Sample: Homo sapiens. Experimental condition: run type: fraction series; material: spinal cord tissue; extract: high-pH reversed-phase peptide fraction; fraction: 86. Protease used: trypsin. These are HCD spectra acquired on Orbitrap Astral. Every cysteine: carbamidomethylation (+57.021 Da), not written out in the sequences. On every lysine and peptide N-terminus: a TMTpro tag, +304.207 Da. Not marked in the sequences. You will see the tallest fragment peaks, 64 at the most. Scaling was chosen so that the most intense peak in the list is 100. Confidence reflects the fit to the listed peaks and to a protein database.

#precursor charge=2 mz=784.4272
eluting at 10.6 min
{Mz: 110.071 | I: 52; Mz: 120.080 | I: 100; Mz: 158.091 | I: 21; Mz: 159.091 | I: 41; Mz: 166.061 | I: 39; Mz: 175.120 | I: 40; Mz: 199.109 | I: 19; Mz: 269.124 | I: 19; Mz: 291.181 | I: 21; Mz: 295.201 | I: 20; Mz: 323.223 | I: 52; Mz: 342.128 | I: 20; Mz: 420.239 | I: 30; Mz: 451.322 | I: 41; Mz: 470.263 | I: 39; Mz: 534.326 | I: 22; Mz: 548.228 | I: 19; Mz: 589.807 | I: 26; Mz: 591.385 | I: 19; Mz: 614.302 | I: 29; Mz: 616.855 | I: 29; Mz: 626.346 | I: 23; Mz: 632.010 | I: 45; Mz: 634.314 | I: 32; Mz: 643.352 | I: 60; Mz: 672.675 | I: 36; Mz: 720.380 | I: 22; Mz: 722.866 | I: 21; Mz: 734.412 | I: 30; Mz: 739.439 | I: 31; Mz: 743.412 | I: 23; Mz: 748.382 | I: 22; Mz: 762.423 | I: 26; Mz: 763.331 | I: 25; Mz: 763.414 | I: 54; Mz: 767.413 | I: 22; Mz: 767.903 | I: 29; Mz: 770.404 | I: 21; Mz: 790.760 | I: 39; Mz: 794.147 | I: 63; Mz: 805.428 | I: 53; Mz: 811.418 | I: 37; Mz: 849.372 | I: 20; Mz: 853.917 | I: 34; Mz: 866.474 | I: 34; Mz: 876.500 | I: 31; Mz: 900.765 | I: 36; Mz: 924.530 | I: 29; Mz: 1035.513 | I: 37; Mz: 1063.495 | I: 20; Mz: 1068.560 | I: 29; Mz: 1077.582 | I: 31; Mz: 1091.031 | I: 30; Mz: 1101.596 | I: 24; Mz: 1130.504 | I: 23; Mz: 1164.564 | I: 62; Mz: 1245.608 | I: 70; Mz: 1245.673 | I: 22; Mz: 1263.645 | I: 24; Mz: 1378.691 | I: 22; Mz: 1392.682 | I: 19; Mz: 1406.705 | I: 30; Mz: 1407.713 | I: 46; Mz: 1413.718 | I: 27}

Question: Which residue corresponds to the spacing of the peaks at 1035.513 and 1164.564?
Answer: Here the gap is 129.051, a match for glutamate (E) with its residue mass of 129.043.

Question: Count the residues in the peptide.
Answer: Residue count: 10.

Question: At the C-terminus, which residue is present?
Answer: It is arginine (R).

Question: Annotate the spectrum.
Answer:
175.120 → y1
805.428 → y6
1035.513 → y8
1164.564 → y9
763.414 → b4
876.500 → b5
158.091 → y1-NH3
120.080 → immonium F

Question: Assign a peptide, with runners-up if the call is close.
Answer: VETELFPCLR, 0.99